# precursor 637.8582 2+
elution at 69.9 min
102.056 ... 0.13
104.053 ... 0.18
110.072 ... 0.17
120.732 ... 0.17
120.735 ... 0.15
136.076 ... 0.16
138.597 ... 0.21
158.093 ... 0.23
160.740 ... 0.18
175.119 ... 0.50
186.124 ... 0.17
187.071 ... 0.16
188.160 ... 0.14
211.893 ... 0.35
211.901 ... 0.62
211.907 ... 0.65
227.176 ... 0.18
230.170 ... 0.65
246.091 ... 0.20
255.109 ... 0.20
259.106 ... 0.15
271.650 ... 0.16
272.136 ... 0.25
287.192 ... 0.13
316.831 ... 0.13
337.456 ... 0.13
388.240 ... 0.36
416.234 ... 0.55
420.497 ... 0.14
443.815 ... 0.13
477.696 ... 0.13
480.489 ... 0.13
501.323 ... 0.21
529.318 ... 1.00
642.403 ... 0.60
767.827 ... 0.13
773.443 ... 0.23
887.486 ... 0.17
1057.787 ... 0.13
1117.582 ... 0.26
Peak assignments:
mz,ion
175.119,y1
287.192,b1
416.234,b2
529.318,b3
642.403,b4
773.443,b5
887.486,b6
158.093,y1-NH3
272.136,y2-NH3
388.240,a2
501.323,a3
227.176,internal-LI
246.091,internal-MN
102.056,immonium E
104.053,immonium M
230.170,cleaved tag
Top hit: (+229.16)-GELIMNVNR (prob. 0.99)
Precursor error: +0.2 ppm | Share of listed intensity explained: 53% | Measured neutral mass: 1273.702 Da | Stretches of unproven order: V7-N8

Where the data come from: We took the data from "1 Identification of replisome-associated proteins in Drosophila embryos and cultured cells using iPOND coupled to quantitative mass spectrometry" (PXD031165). Taxonomy: Drosophila melanogaster. Recorded for this sample: material: whole embryos; time: 3-5 h after egg laying (post-MZT); extract: iPOND streptavidin pull-down of EdU-labelled nascent chromatin; multiplexed conditions: EdU pulse and thymidine chase replicates. The proteins had been digested by trypsin. The fragmentation method was HCD.